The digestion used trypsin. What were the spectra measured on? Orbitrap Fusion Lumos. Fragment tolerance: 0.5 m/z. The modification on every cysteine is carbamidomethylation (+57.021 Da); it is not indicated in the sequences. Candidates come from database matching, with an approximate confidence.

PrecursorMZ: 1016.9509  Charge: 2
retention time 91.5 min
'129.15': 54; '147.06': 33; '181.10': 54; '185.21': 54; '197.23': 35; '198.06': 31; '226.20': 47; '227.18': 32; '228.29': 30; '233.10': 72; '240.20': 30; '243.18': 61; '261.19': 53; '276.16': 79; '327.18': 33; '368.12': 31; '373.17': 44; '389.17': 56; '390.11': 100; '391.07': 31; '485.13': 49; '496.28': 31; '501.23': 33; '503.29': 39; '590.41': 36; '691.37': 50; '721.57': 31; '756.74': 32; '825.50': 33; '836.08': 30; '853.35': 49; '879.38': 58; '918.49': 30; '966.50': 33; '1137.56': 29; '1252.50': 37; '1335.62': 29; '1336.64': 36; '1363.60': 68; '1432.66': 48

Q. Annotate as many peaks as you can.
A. 129.15 y1-H2O; 147.06 y1; 233.10 a2; 243.18 b2-H2O; 261.19 b2; 276.16 y2; 389.17 b3; 390.11 y3; 391.07 y3 13C; 503.29 y4 or b4; 590.41 y5; 691.37 y6; 879.38 y8; 1137.56 y10; 1252.50 y11; 1335.62 y12-H3PO4; 1432.66 y13-H3PO4 or b13-H3PO4

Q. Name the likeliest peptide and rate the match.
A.
* IFQNPT(ph)DEESTTSLNEK | 95%

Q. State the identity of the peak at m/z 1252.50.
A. The ion at m/z 1252.50 is y11, corresponding to the last 11 residues (DEESTTSLNEK), charge 1+.